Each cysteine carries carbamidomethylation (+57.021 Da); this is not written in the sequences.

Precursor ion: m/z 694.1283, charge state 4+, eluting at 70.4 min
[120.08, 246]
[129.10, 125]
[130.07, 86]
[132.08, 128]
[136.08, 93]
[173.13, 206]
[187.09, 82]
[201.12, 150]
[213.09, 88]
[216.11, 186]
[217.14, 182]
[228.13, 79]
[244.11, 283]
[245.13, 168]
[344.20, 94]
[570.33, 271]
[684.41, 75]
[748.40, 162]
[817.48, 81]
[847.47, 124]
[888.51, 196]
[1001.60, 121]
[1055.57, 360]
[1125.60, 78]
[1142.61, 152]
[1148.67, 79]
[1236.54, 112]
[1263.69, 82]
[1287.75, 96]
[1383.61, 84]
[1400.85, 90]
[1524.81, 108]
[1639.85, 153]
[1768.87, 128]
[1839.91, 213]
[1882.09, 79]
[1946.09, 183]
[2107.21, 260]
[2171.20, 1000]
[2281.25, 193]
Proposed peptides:
#1 MLVMQPQGLM(+15.99)DIIAKYNIKPGAVAR (favoured)
#2 MLVM(+15.99)QPQGLMDIIAKYNIKPGAVAR (outside chance)
These differ only in where the modification sits.
Peak assignments, assuming the first: 2171.20 (y20), 570.33 (y6), 2107.21 (y20-CH4SO), 2281.25 (y21-H2O), 1946.09 (y18), 217.14 (a2), 245.13 (b2), 1142.61 (b20-NH3 2+), 1287.75 (y12), 344.20 (b3), 136.08 (Imm-Y), 1400.85 (y13), 228.13 (GAV internal), 1882.09 (y18-CH4SO)
Likely interfering peptide: GWAEDGGFDFLATNIVDKK, charge 3, m/z 695.01; its peaks: 244.11 (b2), 817.48 (y7), 888.51 (y8), 1001.60 (y9), 1148.67 (y10), 1263.69 (y11), 1524.81 (y14), 1768.87 (y16), 1839.91 (y17)

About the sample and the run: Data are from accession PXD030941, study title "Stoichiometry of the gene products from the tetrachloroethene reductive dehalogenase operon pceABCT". Digestion was done with trypsin. Data were collected on Orbitrap Exploris 480.